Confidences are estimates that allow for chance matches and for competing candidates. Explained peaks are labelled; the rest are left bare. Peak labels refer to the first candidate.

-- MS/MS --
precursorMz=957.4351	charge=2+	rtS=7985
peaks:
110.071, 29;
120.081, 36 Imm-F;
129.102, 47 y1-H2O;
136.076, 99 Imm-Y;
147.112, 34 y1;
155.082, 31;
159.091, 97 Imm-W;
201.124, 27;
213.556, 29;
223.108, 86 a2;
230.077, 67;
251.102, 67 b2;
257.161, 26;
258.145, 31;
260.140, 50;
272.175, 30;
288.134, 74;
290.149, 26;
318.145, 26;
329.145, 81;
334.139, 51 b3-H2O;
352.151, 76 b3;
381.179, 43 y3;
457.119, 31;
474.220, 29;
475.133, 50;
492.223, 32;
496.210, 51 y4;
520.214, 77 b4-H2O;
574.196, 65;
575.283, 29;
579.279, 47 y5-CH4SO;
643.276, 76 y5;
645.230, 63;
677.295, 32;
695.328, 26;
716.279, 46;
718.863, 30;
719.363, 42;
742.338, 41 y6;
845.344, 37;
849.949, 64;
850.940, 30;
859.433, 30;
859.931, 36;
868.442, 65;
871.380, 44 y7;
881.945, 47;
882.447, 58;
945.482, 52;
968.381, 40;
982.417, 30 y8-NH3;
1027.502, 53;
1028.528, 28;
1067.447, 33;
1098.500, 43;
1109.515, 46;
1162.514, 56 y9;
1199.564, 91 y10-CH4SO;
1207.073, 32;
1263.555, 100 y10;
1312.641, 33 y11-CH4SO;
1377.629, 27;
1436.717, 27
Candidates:
1. SYTWLTYQEVFDM(+15.99)SK, high
Elemental formula: C88H124N18O28S
Mass error: +0.2 ppm
Share of listed intensity explained: 42%
Bond coverage: 10 of 14
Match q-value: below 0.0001
Residues whose order the peaks leave open: S1-Y2, W4-L5, Y7-Q8, M13-S14

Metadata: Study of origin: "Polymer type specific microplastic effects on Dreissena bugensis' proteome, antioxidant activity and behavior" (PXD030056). Taxonomy: Dreissena rostriformis bugensis. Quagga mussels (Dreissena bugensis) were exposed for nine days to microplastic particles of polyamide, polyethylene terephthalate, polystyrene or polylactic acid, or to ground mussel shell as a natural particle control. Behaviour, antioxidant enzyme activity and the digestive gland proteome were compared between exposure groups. Conditions of this sample: material: digestive gland. Proteins were digested with trypsin. Analysis was carried out on Q Exactive HF-X.